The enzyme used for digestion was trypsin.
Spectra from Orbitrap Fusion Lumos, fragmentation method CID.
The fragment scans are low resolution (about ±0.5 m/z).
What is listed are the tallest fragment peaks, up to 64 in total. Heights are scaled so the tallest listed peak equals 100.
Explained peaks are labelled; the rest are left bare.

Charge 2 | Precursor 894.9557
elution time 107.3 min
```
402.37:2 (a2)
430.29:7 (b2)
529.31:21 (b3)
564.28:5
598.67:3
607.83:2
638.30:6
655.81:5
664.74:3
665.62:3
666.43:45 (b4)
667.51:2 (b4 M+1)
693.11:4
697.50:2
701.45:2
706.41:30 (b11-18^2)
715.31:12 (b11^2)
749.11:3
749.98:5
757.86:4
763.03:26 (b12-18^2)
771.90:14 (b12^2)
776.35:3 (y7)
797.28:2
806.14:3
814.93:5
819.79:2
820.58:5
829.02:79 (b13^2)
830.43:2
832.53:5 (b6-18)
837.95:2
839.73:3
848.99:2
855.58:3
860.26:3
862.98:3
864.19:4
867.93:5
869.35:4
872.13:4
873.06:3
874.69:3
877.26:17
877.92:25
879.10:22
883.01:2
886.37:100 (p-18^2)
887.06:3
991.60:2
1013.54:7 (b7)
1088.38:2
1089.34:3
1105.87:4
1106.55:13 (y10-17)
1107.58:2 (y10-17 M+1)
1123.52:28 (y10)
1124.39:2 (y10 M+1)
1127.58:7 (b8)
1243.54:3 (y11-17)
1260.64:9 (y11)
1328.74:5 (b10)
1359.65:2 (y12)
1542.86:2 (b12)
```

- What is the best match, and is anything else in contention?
  #1 (tmt)-SIVHPSYNSNTLNN | 0.99

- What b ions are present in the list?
  b2, b3, b4, b7, b8, b10, b11, b12 and b13.

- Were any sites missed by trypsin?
  No.

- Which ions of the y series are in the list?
  y7, y10, y11 and y12.